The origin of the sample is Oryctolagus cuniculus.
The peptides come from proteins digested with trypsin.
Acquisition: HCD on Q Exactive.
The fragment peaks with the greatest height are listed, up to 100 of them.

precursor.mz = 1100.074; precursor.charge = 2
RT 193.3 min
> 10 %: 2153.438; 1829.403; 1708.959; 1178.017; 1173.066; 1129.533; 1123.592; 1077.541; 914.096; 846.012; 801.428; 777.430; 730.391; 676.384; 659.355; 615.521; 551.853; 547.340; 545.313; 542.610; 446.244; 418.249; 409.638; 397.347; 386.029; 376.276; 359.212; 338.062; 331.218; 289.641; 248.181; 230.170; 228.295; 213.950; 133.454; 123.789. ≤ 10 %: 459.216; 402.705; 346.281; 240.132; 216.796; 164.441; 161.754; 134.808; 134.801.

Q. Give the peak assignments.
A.
376.276	y1 +K(tmt)
547.340	y3 +GN
676.384	y4 +E
777.430	y5 +T
359.212	b1 +(tmt)-E
446.244	b2 +S
545.313	b3 +V
659.355	b4 +N
730.391	b5 +A
801.428	b6 +A
1077.541	b8 +FE
331.218	a1
418.249	a2
230.170	intact tag

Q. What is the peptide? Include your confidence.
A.
- (tmt)-ESVNAAFEMTLTEGNK(tmt) (99%)

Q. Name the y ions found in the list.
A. y1, y3, y4 and y5.

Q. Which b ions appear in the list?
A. b1, b2, b3, b4, b5, b6 and b8.

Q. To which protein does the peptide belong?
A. Enoyl-CoA hydratase, mitochondrial (ECHS1, G1SDD0), residues 232 to 247.